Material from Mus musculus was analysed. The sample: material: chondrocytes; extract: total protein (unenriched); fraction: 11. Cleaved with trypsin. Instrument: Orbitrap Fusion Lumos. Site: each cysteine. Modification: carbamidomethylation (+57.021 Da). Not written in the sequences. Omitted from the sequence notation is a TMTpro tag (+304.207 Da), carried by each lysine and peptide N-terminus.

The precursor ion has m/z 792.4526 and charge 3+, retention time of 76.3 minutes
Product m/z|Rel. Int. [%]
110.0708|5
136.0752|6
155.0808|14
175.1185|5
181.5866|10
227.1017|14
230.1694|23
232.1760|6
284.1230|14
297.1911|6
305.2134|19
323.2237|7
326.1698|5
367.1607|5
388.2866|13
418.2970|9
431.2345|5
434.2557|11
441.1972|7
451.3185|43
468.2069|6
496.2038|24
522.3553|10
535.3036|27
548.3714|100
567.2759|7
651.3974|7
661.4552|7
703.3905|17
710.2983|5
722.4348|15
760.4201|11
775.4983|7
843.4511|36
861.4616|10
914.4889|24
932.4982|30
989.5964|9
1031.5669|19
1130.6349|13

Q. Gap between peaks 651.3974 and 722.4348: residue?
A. Gap 71.0374: alanine (A), residue mass 71.0371.

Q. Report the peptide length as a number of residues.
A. Peptide length = 19 residues.

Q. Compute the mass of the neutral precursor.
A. By the relation M = (m/z − 1.00728) × 3, M is 2374.336 Da.

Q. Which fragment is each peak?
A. 155.0808 int(GP); 305.2134 intact tag; 434.2557 b1; 451.3185 y1; 522.3553 y2; 535.3036 b2; 651.3974 y3; 703.3905 b4; 722.4348 y4; 760.4201 b5; 843.4511 b6-H2O; 861.4616 b6; 914.4889 b7-H2O; 932.4982 b7; 1031.5669 b8; 1130.6349 b9

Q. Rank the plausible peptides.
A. ETPAGTAVVQGPGLAAEAK
How sure: 99%

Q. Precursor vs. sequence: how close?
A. Error +0.3 ppm vs. calculated m/z 792.4524.